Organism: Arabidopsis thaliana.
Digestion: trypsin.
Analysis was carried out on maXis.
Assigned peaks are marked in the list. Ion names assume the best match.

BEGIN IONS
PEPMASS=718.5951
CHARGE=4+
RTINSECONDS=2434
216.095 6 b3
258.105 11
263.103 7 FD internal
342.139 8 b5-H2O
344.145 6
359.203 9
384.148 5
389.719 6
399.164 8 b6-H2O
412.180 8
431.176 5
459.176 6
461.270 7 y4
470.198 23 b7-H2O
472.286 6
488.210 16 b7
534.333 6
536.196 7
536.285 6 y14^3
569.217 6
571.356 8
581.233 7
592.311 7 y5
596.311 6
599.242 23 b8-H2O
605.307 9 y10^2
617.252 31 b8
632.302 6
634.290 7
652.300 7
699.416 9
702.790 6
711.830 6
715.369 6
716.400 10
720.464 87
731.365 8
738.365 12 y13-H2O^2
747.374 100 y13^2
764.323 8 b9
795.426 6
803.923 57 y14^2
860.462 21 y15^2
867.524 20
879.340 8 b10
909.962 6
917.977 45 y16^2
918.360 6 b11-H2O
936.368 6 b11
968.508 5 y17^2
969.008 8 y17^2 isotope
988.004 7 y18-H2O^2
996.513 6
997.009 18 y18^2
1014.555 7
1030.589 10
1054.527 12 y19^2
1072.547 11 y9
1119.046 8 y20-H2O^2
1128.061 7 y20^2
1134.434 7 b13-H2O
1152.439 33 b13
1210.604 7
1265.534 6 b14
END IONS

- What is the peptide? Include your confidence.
  TGGGSGAEFDGTDLIGNIHTEHLMNTVK, very high

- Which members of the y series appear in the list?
  y4, y5, y9, y10, y13, y14, y15, y16, y17, y18, y19 and y20.

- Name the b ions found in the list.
  b3, b7, b8, b9, b10, b11, b13 and b14.